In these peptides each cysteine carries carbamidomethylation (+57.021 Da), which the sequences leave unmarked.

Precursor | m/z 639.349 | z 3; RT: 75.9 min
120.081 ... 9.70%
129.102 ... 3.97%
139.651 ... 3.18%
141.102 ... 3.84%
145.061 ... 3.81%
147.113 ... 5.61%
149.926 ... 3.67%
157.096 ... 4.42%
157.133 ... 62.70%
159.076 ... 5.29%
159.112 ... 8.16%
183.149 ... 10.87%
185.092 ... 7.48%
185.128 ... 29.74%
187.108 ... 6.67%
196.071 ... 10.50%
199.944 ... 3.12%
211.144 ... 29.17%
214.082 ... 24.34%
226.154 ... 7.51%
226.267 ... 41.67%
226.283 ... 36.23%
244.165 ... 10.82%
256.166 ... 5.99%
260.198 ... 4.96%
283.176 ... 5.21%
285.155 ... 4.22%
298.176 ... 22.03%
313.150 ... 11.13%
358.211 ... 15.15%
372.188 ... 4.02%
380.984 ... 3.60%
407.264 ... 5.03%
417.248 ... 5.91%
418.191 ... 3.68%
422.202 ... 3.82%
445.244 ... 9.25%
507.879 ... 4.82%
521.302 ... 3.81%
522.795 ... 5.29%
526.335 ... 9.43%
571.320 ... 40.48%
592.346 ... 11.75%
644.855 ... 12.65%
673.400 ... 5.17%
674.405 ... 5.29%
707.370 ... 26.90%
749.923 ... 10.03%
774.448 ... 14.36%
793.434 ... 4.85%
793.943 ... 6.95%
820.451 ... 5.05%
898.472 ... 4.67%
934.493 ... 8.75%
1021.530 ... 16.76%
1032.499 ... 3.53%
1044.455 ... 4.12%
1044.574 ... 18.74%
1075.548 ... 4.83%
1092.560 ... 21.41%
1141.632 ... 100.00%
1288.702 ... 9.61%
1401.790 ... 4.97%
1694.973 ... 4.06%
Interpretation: GSSVSPLFPGGGVTFGPKPK
Match confidence: almost certain
Modified residues: none; Calculated monoisotopic mass: 1915.0203 Da; Explained intensity: 47%; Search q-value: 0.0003; Protein: Large ribosomal subunit protein uL4c (CHLRE_11g479500v5, Q84U22); Protein positions: 102-121; Protein's organism: Chlamydomonas reinhardtii; Neutral mass: 1915.025 Da; Residues the ladder does not order: G1-S2, S3-V4, G10-V13, G16-K18
Fragment ions: 147.113 -> y1 +K; 244.165 -> y2 +P; 526.335 -> y5 +GPK; 673.400 -> y6 +F; 774.448 -> y7 +T; 1044.574 -> y11; 522.795 -> y11++; 1141.632 -> y12 +P; 571.320 -> y12++; 1288.702 -> y13 +F; 644.855 -> y13++; 1401.790 -> y14 +L; 749.923 -> y15++ +P; 793.434 -> y16++ +S; 145.061 -> b2 +GS; 418.191 -> b5 +SVS; 129.102 -> y1-H2O; 226.154 -> y2-H2O; 214.082 -> b3-H2O; 313.150 -> b4-H2O; 283.176 -> int. GPK; 298.176 -> int. SPL; 358.211 -> int. PLF; 445.244 -> int. SPLF; 120.081 -> immonium F; 793.943 -> y16++ M+1

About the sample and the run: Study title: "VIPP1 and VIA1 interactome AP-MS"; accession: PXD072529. The study's record names Synechocystis sp. PCC 6803 and Chlamydomonas reinhardtii. Sample conditions: extract: co-immunoprecipitation eluate, in-gel trypsin digest. Peptides were generated by digestion with trypsin. Fragmentation | HCD.